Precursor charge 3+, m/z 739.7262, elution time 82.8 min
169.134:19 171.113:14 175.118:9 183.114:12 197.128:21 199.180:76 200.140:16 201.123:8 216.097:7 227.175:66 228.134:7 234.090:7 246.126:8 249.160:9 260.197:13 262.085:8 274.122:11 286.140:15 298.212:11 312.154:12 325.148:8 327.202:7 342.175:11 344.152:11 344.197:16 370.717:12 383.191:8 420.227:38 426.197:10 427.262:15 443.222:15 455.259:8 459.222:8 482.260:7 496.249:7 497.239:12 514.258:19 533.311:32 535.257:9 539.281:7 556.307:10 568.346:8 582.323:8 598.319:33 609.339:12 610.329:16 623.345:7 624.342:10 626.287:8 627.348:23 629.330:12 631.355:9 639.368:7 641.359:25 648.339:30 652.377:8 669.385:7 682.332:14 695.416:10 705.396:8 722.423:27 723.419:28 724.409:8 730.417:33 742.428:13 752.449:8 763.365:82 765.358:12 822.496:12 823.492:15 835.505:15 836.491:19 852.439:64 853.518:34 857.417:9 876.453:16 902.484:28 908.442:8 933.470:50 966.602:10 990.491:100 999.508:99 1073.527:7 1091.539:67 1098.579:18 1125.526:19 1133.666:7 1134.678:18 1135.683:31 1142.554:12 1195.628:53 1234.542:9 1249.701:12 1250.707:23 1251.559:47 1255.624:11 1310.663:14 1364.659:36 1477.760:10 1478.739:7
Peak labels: 260.197: y2+ | 420.227: y3+ | 533.311: y4+ | 648.339: y5+ | 763.365: y6+ | 876.453: y7+ | 933.470: y8+ | 990.491: y9+ | 1091.539: y10+ | 1251.559: y11+ | 626.287: y11++ | 1364.659: y12+ | 227.175: b2+ | 298.212: b3+ | 641.359: b7+ | 853.518: b9+ | 966.602: b10+ | 1073.527: y10-H2O+ | 1234.542: y11-NH3+ | 623.345: b7-H2O+ | 722.423: b8-H2O+ | 835.505: b9-H2O+ | 836.491: b9-NH3+ | 199.180: a2+ | 171.113: internal-GI | 216.097: internal-TGG | 228.134: internal-GGI | 234.090: internal-C(cam)T-CO | 246.126: internal-LC(cam)-CO | 262.085: internal-C(cam)T | 274.122: internal-LC(cam) | 286.140: internal-GID | 327.202: internal-NVI | 342.175: internal-GANV
Putative peptide: ILATGANVILC(cam)TGGIDDLC(cam)LK, 99%
Mods: carbamidomethylation on C11 and carbamidomethylation on C19
Calculated mass: 2216.1545 Da
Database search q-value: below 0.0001
Source protein: T-complex protein 1 subunit alpha (100115577, A0A7M7G490)
Residues: 281-301
Protein's organism: Nasonia vitripennis

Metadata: The sample comes from Nasonia vitripennis. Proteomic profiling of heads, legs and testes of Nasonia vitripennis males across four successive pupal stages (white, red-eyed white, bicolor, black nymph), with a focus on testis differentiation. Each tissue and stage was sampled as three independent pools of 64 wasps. The peptides come from proteins digested with trypsin. Acquired on Q Exactive HF.